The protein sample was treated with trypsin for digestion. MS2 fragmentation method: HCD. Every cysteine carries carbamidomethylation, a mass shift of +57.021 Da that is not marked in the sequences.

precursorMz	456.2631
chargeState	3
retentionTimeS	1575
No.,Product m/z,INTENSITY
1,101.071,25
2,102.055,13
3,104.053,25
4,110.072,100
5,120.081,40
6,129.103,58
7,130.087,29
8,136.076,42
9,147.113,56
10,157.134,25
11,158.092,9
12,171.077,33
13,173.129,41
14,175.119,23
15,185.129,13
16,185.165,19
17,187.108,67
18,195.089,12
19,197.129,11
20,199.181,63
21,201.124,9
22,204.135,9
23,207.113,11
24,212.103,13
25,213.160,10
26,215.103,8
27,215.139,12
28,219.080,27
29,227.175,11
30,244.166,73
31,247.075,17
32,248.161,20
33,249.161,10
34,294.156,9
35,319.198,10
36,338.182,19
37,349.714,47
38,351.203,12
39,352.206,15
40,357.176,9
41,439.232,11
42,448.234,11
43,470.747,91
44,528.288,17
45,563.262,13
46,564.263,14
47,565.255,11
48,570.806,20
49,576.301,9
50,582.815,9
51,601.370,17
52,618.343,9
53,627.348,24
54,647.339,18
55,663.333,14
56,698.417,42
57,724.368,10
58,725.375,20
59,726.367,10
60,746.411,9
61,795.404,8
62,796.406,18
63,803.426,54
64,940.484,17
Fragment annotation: 147.11 y1 +K | 248.16 y2 +T | 319.20 y3 +A | 576.30 y5 +EQ | 647.34 y6 +A | 746.41 y7 +V | 803.43 y8 +G | 940.48 y9 +H | 470.75 y9++ | 570.81 y11++ +TV | 627.35 y12++ +L | 227.18 b2 +IL | 129.10 y1-H2O | 130.09 y1-NH3 | 618.34 y12-H2O++ | 199.18 a2 | 294.16 internal-VHG | 338.18 internal-TVH | 357.18 internal-GVAE | 101.07 immonium Q | 102.06 immonium E | 110.07 immonium H
Possible peptides:
  ILTVHGVAEQATK | 0.99
Chemical formula: C60H103N17O19
Error: +4.3 ppm
Intensity explained: 44%
Bonds covered: 10 of 12
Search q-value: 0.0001
Neutral mass: 1365.767 Da
Order not fixed by the main ion series: T3-V4, E9-Q10